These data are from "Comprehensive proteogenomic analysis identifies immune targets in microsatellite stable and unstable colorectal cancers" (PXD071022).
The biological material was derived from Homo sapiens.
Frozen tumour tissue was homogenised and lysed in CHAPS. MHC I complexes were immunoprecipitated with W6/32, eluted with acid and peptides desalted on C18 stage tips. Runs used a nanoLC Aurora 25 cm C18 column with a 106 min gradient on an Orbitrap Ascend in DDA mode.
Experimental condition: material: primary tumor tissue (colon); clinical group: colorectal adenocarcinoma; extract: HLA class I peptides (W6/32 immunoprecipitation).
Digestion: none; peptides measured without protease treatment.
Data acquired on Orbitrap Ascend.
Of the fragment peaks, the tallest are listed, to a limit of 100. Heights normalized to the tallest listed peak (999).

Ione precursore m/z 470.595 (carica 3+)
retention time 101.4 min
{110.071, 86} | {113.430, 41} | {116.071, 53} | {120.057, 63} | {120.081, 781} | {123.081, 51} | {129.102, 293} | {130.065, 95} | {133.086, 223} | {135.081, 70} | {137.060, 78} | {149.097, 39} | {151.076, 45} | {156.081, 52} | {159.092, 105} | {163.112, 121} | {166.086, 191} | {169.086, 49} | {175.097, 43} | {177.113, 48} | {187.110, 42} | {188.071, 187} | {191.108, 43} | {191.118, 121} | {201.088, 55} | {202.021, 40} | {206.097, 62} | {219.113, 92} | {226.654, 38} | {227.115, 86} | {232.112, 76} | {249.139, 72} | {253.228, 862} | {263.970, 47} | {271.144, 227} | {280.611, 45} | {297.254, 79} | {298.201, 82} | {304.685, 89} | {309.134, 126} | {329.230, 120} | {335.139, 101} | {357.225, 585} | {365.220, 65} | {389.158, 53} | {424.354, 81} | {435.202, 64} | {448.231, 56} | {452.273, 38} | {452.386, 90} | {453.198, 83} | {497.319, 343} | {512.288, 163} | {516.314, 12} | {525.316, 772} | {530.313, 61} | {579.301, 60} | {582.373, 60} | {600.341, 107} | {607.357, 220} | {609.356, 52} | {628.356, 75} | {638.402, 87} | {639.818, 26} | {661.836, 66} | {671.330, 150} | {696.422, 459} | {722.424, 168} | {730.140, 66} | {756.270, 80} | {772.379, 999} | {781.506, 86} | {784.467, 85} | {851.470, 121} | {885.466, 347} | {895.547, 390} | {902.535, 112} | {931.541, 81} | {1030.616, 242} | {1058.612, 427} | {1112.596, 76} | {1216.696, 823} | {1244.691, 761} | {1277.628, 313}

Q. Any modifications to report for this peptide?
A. Negative.

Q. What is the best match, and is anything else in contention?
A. RSIPAITRYWF
Match probability: 99%
Close rivals: none found

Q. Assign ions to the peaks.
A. imm F = 120.08, imm W = 159.09, y(1) = 166.09, b(2)-NH3 = 227.12, a(3) = 329.23, b(3) = 357.23, a(5) = 497.32, b(5) = 525.32, b(6) = 638.40, y(4) = 671.33, b(7)-NH3 = 722.42, y(5) = 772.38, y(6) = 885.47, b(8) = 895.55, a(9) = 1030.62, b(9) = 1058.61, a(10) = 1216.70, b(10) = 1244.69

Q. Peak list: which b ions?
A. b3, b5, b6, b8, b9 and b10.

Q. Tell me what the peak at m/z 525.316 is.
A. At m/z 525.316 the ion is b(5), which denotes the first 5 residues (RSIPA), charge 1+.

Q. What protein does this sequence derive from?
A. Derlin-1 (DERL1, Q9BUN8), residues 9 to 19.